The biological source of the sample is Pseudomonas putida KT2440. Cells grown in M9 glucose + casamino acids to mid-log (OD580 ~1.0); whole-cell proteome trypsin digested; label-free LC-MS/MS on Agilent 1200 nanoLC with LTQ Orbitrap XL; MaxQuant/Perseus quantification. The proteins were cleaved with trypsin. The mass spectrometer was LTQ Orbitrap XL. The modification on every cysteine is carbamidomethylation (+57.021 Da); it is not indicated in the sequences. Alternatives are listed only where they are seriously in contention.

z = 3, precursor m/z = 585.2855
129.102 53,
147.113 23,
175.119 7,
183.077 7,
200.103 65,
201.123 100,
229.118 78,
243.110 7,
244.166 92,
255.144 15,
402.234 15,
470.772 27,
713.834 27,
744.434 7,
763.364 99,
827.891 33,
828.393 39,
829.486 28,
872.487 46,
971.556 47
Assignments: 147.113 y1; 244.166 y2; 402.234 y4; 713.834 y12^2; 763.364 y13^2; 827.891 y14^2; 229.118 b2; 129.102 y1-18; 201.123 a2; 828.393 y14^2 isotope
Candidate: VEVYRYNPDTDSAPK
Probability correct: 0.90
Next best: nothing close
Modifications: none | Formula: C77H116N20O27 | Calculated mass: 1752.8319 Da | Bonds covered: 6 of 14 | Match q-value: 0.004 | Protein: Succinate dehydrogenase iron-sulfur subunit (sdhB, Q88FA8) | Location: 4-18 | Measured neutral mass: 1752.835 Da | Order not fixed by the main ion series: Y4-D11, S12-A13